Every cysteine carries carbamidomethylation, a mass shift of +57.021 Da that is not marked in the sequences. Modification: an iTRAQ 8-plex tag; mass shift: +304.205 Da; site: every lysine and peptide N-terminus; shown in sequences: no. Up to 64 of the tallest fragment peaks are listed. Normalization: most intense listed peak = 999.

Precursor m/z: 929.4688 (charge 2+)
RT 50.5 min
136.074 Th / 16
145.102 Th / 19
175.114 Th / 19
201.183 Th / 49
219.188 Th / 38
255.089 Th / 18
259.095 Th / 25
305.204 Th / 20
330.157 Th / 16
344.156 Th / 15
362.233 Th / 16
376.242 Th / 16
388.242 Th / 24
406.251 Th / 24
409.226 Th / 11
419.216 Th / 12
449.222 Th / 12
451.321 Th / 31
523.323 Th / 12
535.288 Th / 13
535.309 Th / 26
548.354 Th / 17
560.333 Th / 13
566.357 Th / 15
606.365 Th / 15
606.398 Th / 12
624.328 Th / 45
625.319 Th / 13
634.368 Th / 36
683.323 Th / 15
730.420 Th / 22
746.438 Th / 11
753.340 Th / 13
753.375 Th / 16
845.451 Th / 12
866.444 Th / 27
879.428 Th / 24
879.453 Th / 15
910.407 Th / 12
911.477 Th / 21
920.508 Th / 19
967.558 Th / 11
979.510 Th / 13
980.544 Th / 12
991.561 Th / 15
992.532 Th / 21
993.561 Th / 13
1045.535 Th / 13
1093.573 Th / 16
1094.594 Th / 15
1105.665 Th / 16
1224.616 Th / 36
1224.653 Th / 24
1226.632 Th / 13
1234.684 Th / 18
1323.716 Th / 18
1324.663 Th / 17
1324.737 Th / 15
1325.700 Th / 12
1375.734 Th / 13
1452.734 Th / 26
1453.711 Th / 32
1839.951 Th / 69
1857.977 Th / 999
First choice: TEVMNLLESAGFSR
Chance of being right: 90%
Modified residues: only the fixed ones | Monoisotopic mass: 1856.9609 Da | Mass error: -20.4 ppm | Bond coverage: 9 of 13 | Organism: Arachis hypogaea | Neutral mass: 1856.923 Da | Order not shown by the fragments: S9-G11, F12-R14
Fragment annotation: 409.226 y3, 449.222 y4-NH3, 535.309 b2, 606.365 a3, 624.328 y6, 634.368 b3, 753.340 y7, 866.444 y8, 879.453 b5, 920.508 precursor-H2O++, 979.510 y9, 992.532 b6, 1093.573 y10, 1224.616 y11, 1234.684 b8, 1375.734 b10-NH3, 1452.734 y13, 1857.977 precursor

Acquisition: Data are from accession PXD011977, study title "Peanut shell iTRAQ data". Sample: Arachis hypogaea. The sample: run type: fraction series; material: shell; extract: high-pH reversed-phase peptide fraction; itraq channels: mixed treatment conditions. Proteolysis was carried out with trypsin. The instrument used was TripleTOF 5600.